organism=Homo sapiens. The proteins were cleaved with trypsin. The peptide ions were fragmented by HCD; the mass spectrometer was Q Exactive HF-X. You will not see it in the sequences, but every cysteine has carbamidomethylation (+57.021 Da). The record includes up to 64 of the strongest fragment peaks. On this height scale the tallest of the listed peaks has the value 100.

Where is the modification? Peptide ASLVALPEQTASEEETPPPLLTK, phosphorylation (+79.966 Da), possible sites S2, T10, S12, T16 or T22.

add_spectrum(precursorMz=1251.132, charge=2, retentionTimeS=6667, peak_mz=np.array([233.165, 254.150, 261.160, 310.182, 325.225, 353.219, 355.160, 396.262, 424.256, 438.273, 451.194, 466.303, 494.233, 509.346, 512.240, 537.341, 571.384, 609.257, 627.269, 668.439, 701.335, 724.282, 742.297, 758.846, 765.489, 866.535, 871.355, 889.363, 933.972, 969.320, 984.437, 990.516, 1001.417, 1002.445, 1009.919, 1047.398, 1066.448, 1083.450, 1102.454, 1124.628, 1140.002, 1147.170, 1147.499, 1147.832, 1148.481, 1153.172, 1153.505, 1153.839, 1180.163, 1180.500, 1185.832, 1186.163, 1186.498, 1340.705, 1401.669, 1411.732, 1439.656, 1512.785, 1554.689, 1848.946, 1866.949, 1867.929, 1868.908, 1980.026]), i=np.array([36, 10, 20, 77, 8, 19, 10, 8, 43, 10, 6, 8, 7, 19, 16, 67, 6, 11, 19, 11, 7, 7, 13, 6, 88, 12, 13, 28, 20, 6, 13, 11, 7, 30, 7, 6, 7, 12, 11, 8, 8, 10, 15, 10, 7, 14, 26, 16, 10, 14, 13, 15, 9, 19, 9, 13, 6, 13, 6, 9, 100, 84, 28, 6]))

The modification is located at S2, i.e. AS[Phospho]LVALPEQTASEEETPPPLLTK. For y17++ at 933.972, y14 at 1512.785 and y17 at 1866.949, S2 gives a match and placement on T10 gives none. What is seen for y17++ at 933.972, y12 at 1340.705 and y17 at 1866.949 fits S2 and does not fit S12. Checked against y17++ at 933.972, y12 at 1340.705 and y17 at 1866.949: S2 fits, no fit for T16.

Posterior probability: 99%
Fragment annotation: b3-H3PO4 at 254.150 | b4-H3PO4 at 353.219 | int(PEQ) at 355.160 | b5-H3PO4 at 424.256 | b4 at 451.194 | b6-H3PO4 at 537.341 | y5 at 571.384 | y6 at 668.439 | y7 at 765.489 | y8 at 866.535 | y17++ at 933.972 | y18++ at 990.516 | y10 at 1124.628 | y12 at 1340.705 | y13 at 1411.732 | y14 at 1512.785 | y17-H2O at 1848.946 | y17 at 1866.949 | y18 at 1980.026